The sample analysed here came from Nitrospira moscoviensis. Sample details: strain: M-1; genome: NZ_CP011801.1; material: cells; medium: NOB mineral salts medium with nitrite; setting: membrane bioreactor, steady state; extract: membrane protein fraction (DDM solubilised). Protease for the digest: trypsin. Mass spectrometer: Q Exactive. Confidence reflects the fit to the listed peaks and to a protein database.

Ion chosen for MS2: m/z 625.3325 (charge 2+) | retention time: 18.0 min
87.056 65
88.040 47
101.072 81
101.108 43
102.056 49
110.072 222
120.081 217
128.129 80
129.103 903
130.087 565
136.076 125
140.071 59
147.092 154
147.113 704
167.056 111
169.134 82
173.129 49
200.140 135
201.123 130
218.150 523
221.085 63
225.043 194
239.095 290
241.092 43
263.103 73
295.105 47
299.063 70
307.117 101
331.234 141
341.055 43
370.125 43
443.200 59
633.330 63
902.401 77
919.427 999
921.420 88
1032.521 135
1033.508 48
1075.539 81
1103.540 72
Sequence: NGDRITFDIAK
Probability correct: 90%
Chemical formula: C54H88N16O18
Monoisotopic mass: 1248.6463 Da
Precursor mass error: +3.4 ppm
Backbone bonds with an ion: 4 of 10
From protein: Dihydroxy-acid dehydratase (ilvD, A0A0K2GGT9)
Neutral mass: 1248.650 Da
Assigned peaks:
- a1, 87.056
- immonium D, 88.040
- immonium K, 101.108
- immonium F, 120.081
- y1-H2O, 129.103
- y1-NH3, 130.087
- y1, 147.113
- y2-H2O, 200.140
- y2-NH3, 201.123
- y2, 218.150
- int FD, 263.103
- y3, 331.234
- b4, 443.200
- b8-NH3, 902.401
- b8, 919.427
- b9, 1032.521
- b10, 1103.540